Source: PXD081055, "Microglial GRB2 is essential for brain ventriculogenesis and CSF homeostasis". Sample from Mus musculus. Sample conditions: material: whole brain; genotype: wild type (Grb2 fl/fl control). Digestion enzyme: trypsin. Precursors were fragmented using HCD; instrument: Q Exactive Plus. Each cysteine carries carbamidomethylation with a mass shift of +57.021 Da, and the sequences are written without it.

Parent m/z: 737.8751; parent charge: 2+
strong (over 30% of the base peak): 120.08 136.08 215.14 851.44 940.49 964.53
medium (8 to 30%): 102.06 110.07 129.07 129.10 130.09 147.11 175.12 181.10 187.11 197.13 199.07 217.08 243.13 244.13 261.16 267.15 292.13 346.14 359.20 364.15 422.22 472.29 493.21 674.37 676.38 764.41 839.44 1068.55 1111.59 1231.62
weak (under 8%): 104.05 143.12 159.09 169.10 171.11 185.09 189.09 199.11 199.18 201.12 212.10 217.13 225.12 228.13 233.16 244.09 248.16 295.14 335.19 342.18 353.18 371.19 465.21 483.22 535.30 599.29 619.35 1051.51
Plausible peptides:
- ESFFISTQLSSTK, probability 99%
PTMs: none
Molecular formula: C66H103N15O23
Theoretical neutral mass: 1473.7351 Da
Precursor mass error: +0.4 ppm
Cleavages seen: 10 of 12
From protein: Dedicator of cytokinesis protein 3 (Dock3, Q8CIQ7)
Neutral mass: 1473.736 Da
Explained peaks: 147.11 -> y1 +K | 248.16 -> y2 +T | 335.19 -> y3 +S | 422.22 -> y4 +S | 535.30 -> y5 +L | 764.41 -> y7 +TQ | 851.44 -> y8 +S | 964.53 -> y9 +I | 1111.59 -> y10 +F | 217.08 -> b2 +ES | 364.15 -> b3 +F | 129.10 -> y1-H2O | 130.09 -> y1-NH3 | 199.07 -> b2-H2O | 346.14 -> b3-H2O | 493.21 -> b4-H2O | 102.06 -> a1 | 189.09 -> a2 | 120.08 -> immonium F